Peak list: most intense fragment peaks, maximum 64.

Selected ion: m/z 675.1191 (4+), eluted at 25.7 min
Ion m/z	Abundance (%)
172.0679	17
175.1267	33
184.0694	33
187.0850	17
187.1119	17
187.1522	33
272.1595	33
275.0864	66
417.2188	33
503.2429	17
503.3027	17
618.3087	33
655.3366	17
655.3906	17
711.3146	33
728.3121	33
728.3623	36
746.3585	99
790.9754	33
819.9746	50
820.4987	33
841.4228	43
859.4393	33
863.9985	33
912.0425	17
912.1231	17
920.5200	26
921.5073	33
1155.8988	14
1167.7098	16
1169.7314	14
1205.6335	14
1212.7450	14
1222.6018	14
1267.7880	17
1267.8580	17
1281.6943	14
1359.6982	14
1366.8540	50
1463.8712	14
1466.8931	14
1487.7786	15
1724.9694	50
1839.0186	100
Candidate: NC(+57.02)VTGITLNSGNTVVHIQYLPLKR (prob. 90%)
Calculated monoisotopic mass: 2696.4432 Da
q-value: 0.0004
Neutral mass: 2696.447 Da
Stretches of unproven order: N1-C2, V3-T7, S10-G11, T13-V15, H16-R24
Peak labels: 275.0864: b2 | 746.3585: b7 | 790.9754: y13++ | 841.4228: b8-H2O | 859.4393: b8 | 1167.7098: y9 | 1466.8931: y12 | 1724.9694: y15 | 1839.0186: y16

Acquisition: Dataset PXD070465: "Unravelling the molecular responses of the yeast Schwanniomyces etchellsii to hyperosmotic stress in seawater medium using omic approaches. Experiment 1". Conditions of this sample: organism: Schwanniomyces etchellsii; strain: CECT 11406; material: yeast cells. Enzyme: trypsin. Recorded on TripleTOF 6600+.